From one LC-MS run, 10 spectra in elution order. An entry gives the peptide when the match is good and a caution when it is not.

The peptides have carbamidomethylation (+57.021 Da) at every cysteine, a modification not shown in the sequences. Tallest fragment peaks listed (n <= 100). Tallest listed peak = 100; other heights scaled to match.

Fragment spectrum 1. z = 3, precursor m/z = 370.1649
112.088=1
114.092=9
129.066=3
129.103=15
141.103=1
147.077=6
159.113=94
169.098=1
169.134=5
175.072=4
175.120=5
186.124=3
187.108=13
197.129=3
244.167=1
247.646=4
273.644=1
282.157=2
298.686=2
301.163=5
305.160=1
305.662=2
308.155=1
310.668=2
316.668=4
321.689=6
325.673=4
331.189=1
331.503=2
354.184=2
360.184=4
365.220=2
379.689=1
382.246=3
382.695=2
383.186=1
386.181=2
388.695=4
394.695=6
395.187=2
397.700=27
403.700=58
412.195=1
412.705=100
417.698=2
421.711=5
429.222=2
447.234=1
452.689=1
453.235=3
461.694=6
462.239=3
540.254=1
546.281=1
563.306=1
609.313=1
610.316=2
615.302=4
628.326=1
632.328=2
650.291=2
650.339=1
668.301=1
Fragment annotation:
mz,ion
175.120,y1 +R
247.646,y3^2 +YR
461.694,y7^2
187.108,b2 +SV
563.306,y4-98
282.157,y4-98^2
650.339,y5-98
325.673,y5-98^2
412.705,y7-98^2
452.689,y7-18^2
462.239,y8-98^2
169.098,b2-18
159.113,a2
147.077,int(SS-28)
175.072,int(SS)
112.088,immonium R-17
First choice: SVSSSS[+79.9663]YRR 85%; SVSSS[+79.9663]SYRR 10%
Calculated mass: 1107.4710 Da
Error: +1.7 ppm

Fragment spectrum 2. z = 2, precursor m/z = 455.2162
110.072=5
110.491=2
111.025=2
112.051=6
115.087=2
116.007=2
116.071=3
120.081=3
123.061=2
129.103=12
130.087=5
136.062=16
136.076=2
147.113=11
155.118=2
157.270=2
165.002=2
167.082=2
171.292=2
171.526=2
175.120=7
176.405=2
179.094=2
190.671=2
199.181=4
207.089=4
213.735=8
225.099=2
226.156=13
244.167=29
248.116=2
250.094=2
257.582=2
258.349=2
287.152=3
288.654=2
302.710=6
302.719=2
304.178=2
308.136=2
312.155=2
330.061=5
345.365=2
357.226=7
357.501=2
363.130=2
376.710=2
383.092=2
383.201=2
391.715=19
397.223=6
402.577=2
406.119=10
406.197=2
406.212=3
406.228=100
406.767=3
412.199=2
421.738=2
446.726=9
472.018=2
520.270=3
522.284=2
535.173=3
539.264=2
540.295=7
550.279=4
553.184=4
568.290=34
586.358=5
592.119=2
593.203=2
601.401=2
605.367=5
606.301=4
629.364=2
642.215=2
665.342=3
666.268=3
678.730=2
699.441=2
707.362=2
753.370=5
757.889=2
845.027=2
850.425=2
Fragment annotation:
mz,ion
147.113,y1 +K
244.167,y2 +P
605.367,y5 +TFL
553.184,b4
666.268,b5 +L
129.103,y1-18
130.087,y1-17
226.156,y2-18
207.089,b2-98
308.136,b3-98
535.173,b4-18
568.290,b5-98
665.342,b6-98
406.228,precursor-98^2
110.072,immonium H
120.081,immonium F
First choice: S[+79.9663]HTFLPK 98%
Calculated mass: 908.4157 Da
Error: +2.3 ppm

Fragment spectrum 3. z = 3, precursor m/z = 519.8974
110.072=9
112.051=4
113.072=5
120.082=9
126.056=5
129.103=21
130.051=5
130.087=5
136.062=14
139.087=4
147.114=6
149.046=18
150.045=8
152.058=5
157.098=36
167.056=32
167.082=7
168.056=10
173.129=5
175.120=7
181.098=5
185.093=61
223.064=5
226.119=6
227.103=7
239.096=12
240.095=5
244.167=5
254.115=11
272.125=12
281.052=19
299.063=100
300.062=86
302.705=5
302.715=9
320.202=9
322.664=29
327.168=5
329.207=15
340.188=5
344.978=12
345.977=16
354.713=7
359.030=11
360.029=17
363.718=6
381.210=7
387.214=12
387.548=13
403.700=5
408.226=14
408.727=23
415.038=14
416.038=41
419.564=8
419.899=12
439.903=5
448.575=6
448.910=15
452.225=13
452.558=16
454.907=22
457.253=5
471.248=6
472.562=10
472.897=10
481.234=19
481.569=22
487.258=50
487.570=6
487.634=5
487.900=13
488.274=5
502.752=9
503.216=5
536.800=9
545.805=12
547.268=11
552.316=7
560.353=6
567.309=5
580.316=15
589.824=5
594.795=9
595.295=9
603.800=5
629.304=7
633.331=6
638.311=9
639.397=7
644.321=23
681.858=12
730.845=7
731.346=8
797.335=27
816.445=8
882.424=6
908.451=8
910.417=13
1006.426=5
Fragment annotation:
mz,ion
147.114,y1 +K
560.353,y5
329.207,y6^2 +P
503.216,y8^2 +T[+79.9663]S[+79.9663]
185.093,b2 +SP
272.125,b3 +S
129.103,y1-18
130.087,y1-17
639.397,y6-18
320.202,y6-18^2
363.718,y7-98^2
403.700,y7-18^2
502.752,y9-98^2
594.795,y11-98^2
638.311,y12-98^2
167.082,b2-18
254.115,b3-18
157.098,a2
595.295,y11-98^2 13C
First choice: SPSPSPT[+79.9663]S[+79.9663]PGSLRK 75%; SPSPS[+79.9663]PTS[+79.9663]PGSLRK 10%; SPSPSPTS[+79.9663]PGS[+79.9663]LRK 5%

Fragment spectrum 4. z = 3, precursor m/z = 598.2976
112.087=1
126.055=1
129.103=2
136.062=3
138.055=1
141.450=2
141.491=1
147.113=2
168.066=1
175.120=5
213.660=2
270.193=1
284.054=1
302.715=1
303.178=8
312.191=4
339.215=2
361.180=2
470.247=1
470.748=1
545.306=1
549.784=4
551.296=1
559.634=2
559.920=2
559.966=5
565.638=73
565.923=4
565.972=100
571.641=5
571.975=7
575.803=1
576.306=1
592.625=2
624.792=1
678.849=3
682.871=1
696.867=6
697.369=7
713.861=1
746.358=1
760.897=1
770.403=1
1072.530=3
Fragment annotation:
mz,ion
175.120,y1 +R
303.178,y2 +Q
545.306,y4 +LE
1072.530,y9
678.849,y11^2 +QR
270.193,b2 +RL
361.180,b5^2 +S[+79.9663]QR
624.792,b10^2
339.215,b3-98
312.191,b5-98^2
575.803,b10-98^2
696.867,b12-98^2
760.897,b13-98^2
565.638,precursor-98^3
592.625,precursor-17^3
112.087,immonium R-17
565.972,precursor-98^3 13C
697.369,b12-98^2 13C
First choice: RLS[+79.9663]QRPTAEELEQR 90%
Calculated mass: 1791.8629 Da
Error: +4.5 ppm

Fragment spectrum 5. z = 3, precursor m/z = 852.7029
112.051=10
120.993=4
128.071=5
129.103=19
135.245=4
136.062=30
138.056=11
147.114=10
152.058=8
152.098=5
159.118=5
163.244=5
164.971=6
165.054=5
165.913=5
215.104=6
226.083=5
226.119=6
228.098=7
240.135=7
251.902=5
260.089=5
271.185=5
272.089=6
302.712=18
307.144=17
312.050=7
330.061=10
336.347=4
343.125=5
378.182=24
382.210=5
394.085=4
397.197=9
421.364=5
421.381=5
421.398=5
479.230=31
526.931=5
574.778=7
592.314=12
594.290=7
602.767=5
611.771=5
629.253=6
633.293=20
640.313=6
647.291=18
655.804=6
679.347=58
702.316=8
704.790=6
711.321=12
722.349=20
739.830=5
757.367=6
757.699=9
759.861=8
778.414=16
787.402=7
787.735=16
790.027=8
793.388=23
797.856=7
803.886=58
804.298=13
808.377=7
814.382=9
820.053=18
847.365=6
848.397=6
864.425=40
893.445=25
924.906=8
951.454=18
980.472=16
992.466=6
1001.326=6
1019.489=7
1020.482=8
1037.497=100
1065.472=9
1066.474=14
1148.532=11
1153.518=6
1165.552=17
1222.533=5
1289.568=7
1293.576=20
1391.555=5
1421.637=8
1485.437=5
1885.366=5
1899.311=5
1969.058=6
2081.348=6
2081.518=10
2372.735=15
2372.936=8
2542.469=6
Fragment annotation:
mz,ion
147.114,y1 +K
307.144,y2 +C
378.182,y3 +A
479.230,y4 +T
592.314,y5 +L
679.347,y6 +S
778.414,y7 +V
893.445,y8 +D
980.472,y9 +S
1037.497,y10 +G
1165.552,y11 +Q
594.290,b6
722.349,b7 +Q
793.388,b8 +A
397.197,b8^2
864.425,b9 +A
951.454,b10 +S
1153.518,b12 +SD
1391.555,b14 +S[+79.9663]A
129.103,y1-18
1019.489,y10-18
1148.532,y11-17
797.856,y16-98^2
226.119,b3-17
1020.482,b11-18
1222.533,b13-98
611.771,b13-98^2
1293.576,b14-98
647.291,b14-98^2
1421.637,b15-98
711.321,b15-98^2
739.830,b16-98^2
820.053,precursor-98^3
215.104,int(DV)
260.089,int(GSD)
First choice: KGGSYTQAASSDS[+79.9663]AQGSDVSLTACK 65%; KGGSYTQAASS[+79.9663]DSAQGSDVSLTACK 30%

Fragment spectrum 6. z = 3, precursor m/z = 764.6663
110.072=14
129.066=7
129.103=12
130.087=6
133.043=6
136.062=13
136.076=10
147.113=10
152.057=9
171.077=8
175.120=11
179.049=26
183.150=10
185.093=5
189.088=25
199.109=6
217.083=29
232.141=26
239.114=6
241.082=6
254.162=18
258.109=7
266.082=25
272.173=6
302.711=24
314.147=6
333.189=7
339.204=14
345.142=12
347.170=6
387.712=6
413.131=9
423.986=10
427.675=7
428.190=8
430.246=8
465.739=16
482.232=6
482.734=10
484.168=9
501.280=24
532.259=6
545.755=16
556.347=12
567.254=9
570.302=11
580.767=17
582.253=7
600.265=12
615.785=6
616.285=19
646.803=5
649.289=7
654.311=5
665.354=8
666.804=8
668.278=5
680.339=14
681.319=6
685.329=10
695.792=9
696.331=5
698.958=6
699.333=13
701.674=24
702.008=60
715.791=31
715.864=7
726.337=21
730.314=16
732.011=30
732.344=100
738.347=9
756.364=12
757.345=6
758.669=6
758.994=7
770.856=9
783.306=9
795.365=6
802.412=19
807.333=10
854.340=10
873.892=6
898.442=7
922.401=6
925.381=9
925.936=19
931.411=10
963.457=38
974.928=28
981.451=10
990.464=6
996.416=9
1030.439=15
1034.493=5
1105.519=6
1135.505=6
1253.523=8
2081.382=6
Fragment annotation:
mz,ion
175.120,y1 +R
333.189,y3 +GT
501.280,y5 +PA
668.278,y6 +S[+79.9663]
783.306,y7 +D
854.340,y8 +A
427.675,y8^2
925.381,y9 +A
996.416,y10 +A
1253.523,y13 +DAA
695.792,y14^2 +H
873.892,y18^2
217.083,b2 +SE
345.142,b3 +Q
570.302,y6-98
685.329,y7-98
756.364,y8-98
898.442,y10-98
646.803,y14-98^2
922.401,y19-17^2
189.088,a2
732.011,precursor-98^3
758.669,precursor-18^3
758.994,precursor-17^3
258.109,int(DAA)
110.072,immonium H
First choice: SEQSNGSVLHDAAAAADS[+79.9663]PAGTR 90%
Calculated mass: 2290.9815 Da
Error: -2.0 ppm

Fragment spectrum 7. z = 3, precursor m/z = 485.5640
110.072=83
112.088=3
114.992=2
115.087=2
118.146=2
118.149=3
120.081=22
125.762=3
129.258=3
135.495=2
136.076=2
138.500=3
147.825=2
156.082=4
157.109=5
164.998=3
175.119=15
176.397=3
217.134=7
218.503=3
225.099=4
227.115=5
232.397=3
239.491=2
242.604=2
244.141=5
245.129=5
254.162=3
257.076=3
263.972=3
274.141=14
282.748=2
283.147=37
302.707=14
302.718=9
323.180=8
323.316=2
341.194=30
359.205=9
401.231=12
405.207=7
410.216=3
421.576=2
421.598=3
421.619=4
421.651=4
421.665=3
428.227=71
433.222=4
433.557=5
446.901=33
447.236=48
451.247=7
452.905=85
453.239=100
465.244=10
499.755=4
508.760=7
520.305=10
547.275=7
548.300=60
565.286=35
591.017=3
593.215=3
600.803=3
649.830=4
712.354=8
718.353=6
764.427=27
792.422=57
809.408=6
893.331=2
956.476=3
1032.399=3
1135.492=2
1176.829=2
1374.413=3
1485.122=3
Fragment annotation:
mz,ion
175.119,y1 +R
359.205,y3 +PS
254.162,b2 +RP
401.231,b3 +F
548.300,b4 +F
323.180,b5^2 +P
792.422,b6 +F
465.244,b7^2 +H
157.109,y1-18
244.141,y2-18
341.194,y3-18
428.227,y4-98
565.286,y5-98
283.147,y5-98^2
712.354,y6-98
809.408,y7-98
405.207,y7-98^2
956.476,y8-98
600.803,y10-98^2
499.755,b8-98^2
520.305,a4
764.427,a6
452.905,precursor-98^3
217.134,int(PF-28)
245.129,int(PF)
110.072,immonium H
112.088,immonium R-17
120.081,immonium F
453.239,precursor-98^3 13C
First choice: RPFFPFHS[+79.9663]PSR 90%; RPFFPFHSPS[+79.9663]R 5%
Calculated mass: 1453.6656 Da
Error: +3.1 ppm

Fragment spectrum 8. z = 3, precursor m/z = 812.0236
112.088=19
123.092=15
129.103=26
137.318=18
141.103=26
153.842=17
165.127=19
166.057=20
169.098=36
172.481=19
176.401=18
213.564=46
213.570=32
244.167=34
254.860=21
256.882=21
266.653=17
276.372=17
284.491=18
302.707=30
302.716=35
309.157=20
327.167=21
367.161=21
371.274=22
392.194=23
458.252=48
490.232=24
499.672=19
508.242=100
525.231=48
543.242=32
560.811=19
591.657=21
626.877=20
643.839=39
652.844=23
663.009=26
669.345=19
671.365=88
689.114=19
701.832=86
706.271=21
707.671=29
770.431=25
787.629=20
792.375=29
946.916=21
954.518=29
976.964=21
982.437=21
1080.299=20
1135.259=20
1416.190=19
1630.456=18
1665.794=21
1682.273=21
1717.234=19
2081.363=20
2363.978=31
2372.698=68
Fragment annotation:
mz,ion
458.252,y3 +PWR
671.365,y6 +GGV
770.431,y7 +V
954.518,y9 +PS
701.832,y13^2
543.242,b6
652.844,y13-98^2
367.161,b4-18
525.231,b6-18
309.157,int(PNP)
327.167,int(PAGT)
112.088,immonium R-17
First choice: ESPAGTPNPT[+79.9663]PPSS[+79.9663]PSVGGVPWR 35%; ES[+79.9663]PAGTPNPTPPSS[+79.9663]PSVGGVPWR 20%; ESPAGT[+79.9663]PNPTPPSS[+79.9663]PSVGGVPWR 10%; ESPAGTPNPT[+79.9663]PPS[+79.9663]SPSVGGVPWR 10%

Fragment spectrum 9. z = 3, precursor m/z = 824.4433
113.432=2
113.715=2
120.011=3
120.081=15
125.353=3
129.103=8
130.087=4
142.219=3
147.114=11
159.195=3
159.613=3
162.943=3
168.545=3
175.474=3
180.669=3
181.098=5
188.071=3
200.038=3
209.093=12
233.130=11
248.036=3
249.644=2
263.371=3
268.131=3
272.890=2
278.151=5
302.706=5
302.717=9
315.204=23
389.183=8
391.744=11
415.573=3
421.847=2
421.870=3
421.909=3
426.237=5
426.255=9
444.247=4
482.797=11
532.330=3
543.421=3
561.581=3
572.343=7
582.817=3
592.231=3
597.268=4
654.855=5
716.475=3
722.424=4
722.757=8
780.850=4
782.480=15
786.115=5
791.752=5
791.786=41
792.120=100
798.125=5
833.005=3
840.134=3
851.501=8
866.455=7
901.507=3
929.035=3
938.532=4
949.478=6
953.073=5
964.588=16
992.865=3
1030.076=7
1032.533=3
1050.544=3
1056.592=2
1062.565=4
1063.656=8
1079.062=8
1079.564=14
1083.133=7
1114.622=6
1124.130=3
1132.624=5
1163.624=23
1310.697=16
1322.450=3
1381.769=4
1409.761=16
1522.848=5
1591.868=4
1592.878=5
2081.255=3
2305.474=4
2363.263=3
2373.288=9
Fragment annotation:
mz,ion
147.114,y1 +K
315.204,y3 +PA
444.247,y4 +E
572.343,y5 +K
782.480,y7 +PI
391.744,y7^2
949.478,y8 +S[+79.9663]
1062.565,y9 +L
654.855,y11^2 +FV
209.093,b2 +[-17.0265]-QP
597.268,b5 +PYQ
866.455,b7 +LR
1050.544,b9 +PS
1163.624,b10 +L
1310.697,b11 +F
1409.761,b12 +V
1522.848,b13 +L
1079.062,b18^2
129.103,y1-18
130.087,y1-17
426.237,y4-18
851.501,y8-98
426.255,y8-98^2
964.588,y9-98
482.797,y9-98^2
1063.656,y10-98
532.330,y10-98^2
929.035,y16-18^2
953.073,y17-98^2
1083.133,y19-98^2
1032.533,b9-18
1591.868,b14-98
901.507,b16-98^2
1030.076,b18-98^2
181.098,a2
278.151,a3
1381.769,a12
791.786,precursor-98^3
389.183,int(PYQ)
120.081,immonium F
792.120,precursor-98^3 13C
1079.564,b18^2 13C
1592.878,b14-98 13C
First choice: [-17.0265]-QPPYQLRPSLFVLS[+79.9663]PIKEPAK 99%
Calculated mass: 2470.3025 Da
Error: +2.2 ppm

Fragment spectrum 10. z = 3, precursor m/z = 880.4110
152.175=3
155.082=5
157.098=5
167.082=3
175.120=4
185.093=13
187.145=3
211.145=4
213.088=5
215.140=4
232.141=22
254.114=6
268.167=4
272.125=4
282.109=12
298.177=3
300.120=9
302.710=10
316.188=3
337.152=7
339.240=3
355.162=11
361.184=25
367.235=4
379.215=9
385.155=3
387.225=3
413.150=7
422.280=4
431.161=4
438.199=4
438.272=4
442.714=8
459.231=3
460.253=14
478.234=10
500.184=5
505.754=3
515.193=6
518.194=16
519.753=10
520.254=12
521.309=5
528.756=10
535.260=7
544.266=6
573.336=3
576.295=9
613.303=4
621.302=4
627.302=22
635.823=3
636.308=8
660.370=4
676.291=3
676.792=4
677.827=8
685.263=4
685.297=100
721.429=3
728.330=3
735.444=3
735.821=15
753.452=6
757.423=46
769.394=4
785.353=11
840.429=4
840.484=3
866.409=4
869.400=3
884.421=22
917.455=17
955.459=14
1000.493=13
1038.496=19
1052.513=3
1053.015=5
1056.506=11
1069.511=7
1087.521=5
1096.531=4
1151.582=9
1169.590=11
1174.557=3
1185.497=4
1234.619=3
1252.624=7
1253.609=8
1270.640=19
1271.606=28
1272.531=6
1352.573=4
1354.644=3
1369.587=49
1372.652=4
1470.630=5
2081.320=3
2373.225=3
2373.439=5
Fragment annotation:
mz,ion
175.120,y1 +R
232.141,y2 +G
361.184,y3 +E
460.253,y4 +V
573.336,y5 +L
660.370,y6 +S
757.423,y7 +P
379.215,y7^2
917.455,y8 +C
459.231,y8^2
1185.497,y10 +ST[+79.9663]
1272.531,y11 +S
1369.587,y12 +P
685.297,y12^2
1470.630,y13 +T
735.821,y13^2
213.088,b2 +DP
300.120,b3 +S
431.161,b4 +M
518.194,b5 +S
728.330,b7 +PL
785.353,b8 +G
884.421,b9 +V
955.459,b10 +A
1056.506,b11 +T
1169.590,b12 +L
1270.640,b13 +T
1000.493,y9-98
1087.521,y10-98
544.266,y10-98^2
1174.557,y11-98
1271.606,y12-98
636.308,y12-98^2
676.291,y12-18^2
1372.652,y13-98
869.400,y16-18^2
1052.513,y20-18^2
1053.015,y20-17^2
1096.531,y21-17^2
282.109,b3-18
413.150,b4-18
500.184,b5-18
866.409,b9-18
1038.496,b11-18
1151.582,b12-18
1252.624,b13-18
185.093,a2
272.125,a3
157.098,int(GV)
187.145,int(TL-28)
211.145,int(PL)
215.140,int(TL)
268.167,int(PLG)
298.177,int(SPL)
316.188,int(TLT)
367.235,int(PLGV)
387.225,int(ATLT)
438.272,int(PLGVA)
613.303,int(PSMSPL)
676.792,y12-18^2 13C
First choice: DPSMSPLGVATLTPSST[+79.9663]CPSLVEGR 90%; DPSMSPLGVATLTPSS[+79.9663]TCPSLVEGR 5%
Calculated mass: 2638.2020 Da
Error: +3.5 ppm

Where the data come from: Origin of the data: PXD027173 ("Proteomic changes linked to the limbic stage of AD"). The origin of the sample is Homo sapiens. The protease used was trypsin. Mass spectrometer Q Exactive HF, fragmentation HCD.